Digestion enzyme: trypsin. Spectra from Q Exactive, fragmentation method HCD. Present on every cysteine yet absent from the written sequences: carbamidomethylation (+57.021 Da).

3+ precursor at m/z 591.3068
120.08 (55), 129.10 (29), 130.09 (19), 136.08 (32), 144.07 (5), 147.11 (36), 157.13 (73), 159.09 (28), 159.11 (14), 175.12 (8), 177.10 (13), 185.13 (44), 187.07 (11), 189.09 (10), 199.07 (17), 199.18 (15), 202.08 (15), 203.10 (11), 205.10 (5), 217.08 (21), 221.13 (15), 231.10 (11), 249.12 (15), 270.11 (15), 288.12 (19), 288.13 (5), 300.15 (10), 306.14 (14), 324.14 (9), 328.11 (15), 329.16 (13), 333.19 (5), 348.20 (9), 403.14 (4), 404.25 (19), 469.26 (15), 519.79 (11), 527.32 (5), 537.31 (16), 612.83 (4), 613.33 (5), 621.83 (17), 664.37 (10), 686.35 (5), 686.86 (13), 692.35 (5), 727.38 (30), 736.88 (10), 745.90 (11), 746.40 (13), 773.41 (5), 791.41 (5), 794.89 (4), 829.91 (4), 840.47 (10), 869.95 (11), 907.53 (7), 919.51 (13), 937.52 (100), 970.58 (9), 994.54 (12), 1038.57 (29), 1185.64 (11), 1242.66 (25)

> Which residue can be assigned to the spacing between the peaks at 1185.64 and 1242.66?
The difference is 57.02, which corresponds to glycine (G), residue mass 57.02.

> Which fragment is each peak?
y1+ at 147.11; y4+ at 404.25; y6+ at 727.38; y7+ at 840.47; y8+ at 937.52; y8++ at 469.26; y9+ at 1038.57; y9++ at 519.79; y10+ at 1185.64; y11+ at 1242.66; y11++ at 621.83; y12++ at 686.35; y13++ at 736.88; y15++ at 829.91; b2+ at 185.13; b3+ at 300.15; y1-H2O+ at 129.10; y1-NH3+ at 130.09; y8-H2O+ at 919.51; y11-H2O++ at 612.83; a2+ at 157.13; internal GF-CO at 177.10; internal AD at 187.07; internal DT-CO at 189.09; internal DT-H2O at 199.07; internal TE-CO at 203.10; internal GF at 205.10; internal DT at 217.08; internal FT-CO at 221.13; internal TE at 231.10; internal FT at 249.12; internal ADT-H2O at 270.11; internal ADT at 288.12; internal GFT-H2O at 288.13; internal GFT at 306.14; internal HW at 324.14; internal PLH at 348.20; internal DTEG at 403.14; internal PLHWGT at 692.35; imm(F) at 120.08; imm(W) at 159.09; y11-H2O++ 13C at 613.33

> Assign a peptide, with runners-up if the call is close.
IADTEGFTPLHWGTVK
Est. probability: 99%